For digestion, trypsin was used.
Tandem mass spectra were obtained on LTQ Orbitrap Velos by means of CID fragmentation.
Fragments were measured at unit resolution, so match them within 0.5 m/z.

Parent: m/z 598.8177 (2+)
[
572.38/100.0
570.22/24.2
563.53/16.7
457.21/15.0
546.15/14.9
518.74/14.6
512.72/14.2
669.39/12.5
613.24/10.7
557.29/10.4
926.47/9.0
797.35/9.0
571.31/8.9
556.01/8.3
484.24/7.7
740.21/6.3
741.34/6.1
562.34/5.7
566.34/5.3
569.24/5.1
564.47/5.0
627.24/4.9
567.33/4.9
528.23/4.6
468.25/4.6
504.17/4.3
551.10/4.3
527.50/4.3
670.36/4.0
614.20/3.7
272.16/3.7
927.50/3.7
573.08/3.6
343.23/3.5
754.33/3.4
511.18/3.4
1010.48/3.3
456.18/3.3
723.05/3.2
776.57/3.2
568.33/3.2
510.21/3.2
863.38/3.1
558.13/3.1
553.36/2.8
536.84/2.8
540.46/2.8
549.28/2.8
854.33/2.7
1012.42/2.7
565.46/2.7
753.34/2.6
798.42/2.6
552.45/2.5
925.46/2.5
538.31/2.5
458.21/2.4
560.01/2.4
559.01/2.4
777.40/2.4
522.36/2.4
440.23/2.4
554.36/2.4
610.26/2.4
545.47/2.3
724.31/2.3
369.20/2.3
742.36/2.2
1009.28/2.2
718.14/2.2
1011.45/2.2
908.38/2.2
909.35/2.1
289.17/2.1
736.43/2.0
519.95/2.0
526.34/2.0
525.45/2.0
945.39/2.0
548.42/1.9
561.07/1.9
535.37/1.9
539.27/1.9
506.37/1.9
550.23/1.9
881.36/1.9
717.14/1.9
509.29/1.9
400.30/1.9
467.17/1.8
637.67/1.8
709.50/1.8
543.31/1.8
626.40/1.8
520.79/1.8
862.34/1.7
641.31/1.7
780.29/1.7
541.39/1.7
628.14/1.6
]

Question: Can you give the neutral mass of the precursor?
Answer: Multiplying (m/z − 1.00728) by 2 gives a neutral mass of 1195.621 Da.

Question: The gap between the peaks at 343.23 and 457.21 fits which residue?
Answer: Gap 113.98: asparagine (N), residue mass 114.04.

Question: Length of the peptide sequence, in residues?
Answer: It contains 11 residues.

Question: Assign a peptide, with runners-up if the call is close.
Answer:
1. AAQEQVLNASR[+10.0083], probability 99%

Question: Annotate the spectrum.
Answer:
570.22  y5
563.53  y10++
457.21  y4
518.74  y9-H2O++
669.39  y6
926.47  y8
797.35  y7
571.31  y5 13C
627.24  b6
528.23  b5
670.36  y6 13C
272.16  y2
927.50  y8 13C
343.23  y3
511.18  b5-NH3
510.21  b5-H2O
854.33  b8
1012.42  b10
798.42  y7 13C
925.46  b9
458.21  y4 13C
610.26  b6-NH3
628.14  b6 13C

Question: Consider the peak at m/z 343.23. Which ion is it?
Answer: The ion y3 gives the peak at m/z 343.23; it corresponds to the last 3 residues (ASR), charge 1+.